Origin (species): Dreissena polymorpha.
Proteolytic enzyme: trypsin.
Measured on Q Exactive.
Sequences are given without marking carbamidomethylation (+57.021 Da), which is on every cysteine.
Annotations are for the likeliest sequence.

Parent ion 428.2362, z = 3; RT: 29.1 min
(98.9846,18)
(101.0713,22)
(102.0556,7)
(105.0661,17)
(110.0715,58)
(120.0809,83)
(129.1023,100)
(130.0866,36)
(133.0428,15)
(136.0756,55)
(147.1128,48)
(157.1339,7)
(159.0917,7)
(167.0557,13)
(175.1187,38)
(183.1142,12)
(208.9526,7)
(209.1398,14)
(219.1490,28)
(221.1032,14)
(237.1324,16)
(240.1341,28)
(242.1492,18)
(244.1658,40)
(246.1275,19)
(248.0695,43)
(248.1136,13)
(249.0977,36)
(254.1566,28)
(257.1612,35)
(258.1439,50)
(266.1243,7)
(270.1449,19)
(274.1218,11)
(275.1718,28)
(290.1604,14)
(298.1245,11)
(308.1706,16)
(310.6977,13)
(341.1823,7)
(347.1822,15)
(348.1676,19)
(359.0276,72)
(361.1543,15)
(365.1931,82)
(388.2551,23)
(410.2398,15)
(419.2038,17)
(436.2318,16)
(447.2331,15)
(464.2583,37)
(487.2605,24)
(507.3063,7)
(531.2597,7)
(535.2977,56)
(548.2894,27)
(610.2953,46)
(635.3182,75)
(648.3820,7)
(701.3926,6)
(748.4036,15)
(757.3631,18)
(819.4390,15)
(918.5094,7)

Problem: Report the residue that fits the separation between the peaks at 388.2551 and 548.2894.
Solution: Gap 160.0343: cysteine (C) with carbamidomethylation, residue mass 160.0306.

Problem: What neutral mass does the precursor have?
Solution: First m/z − 1.00728, then × 3: 1281.687 Da.

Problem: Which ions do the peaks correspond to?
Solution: {"y1 +K": 147.1128, "y2 +Q": 275.1718, "y3 +I": 388.2551, "y4 +C": 548.2894, "y5 +S": 635.3182, "y6 +I": 748.4036, "y7 +A": 819.4390, "y8 +V": 918.5094, "b3 +VQH": 365.1931, "b4 +V": 464.2583, "b5 +A": 535.2977, "b6 +I": 648.3820, "y1-18": 129.1023, "y1-17": 130.0866, "y2-18": 257.1612, "y2-17": 258.1439, "y4-17": 531.2597, "b3-18": 347.1822, "b3-17": 348.1676, "b4-17": 447.2331, "a5": 507.3063, "int(HVA)": 308.1706, "int(ISC)": 361.1543, "int(QHVA)": 436.2318, "immonium Q": 101.0713, "immonium H": 110.0715, "immonium C(cam)": 133.0428}

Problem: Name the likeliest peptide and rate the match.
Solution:
* VQHVAISCIQK (0.99)

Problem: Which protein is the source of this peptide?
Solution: Myosin motor domain-containing protein (DPMN_000729, A0A9D4MHX9), residues 1505 to 1515.